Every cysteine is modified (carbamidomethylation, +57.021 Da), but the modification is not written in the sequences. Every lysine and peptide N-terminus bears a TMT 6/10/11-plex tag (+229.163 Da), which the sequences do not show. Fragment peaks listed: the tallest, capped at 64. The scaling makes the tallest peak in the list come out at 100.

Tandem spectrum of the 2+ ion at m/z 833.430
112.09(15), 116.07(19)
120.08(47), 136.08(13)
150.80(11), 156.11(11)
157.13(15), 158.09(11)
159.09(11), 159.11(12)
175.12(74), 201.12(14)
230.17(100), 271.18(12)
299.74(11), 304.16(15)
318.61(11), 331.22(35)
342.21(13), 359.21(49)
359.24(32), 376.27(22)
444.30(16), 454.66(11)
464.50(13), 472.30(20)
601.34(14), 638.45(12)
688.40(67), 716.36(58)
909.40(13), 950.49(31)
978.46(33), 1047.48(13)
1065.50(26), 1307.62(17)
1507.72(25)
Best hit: EIEDFDSLEALR
Chance of being right: 99%
PTMs: only the fixed ones
Chemical formula: C70[13C]4H117N16[15N]O26
Protein match: Ran GTPase-activating protein 1 (RANGAP1, P46060)
Residues: 44-55
Protein's organism: Homo sapiens
Order taken from the database: F5-D6, L8-E9, A10-L11
Interpreted peaks:
112.09 R-NH3 immonium
120.08 F immonium
158.09 y1-NH3
175.12 y1
201.12 internal SL
230.17 tag ion
271.18 y2-NH3
331.22 a1
342.21 y3-NH3
359.21 b1
359.24 y3
444.30 a2
472.30 b2
601.34 b3
688.40 y6
716.36 b4
950.49 y8
978.46 b6
1047.48 b7-H2O
1065.50 b7
1307.62 b9

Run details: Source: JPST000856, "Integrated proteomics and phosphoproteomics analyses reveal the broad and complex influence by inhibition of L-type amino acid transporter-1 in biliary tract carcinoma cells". The sample is from Homo sapiens. Conditions of this sample: strain: KKU-213; material: biliary tract cancer cells; extract: whole proteome. The digest was prepared with trypsin. The data come from Q Exactive.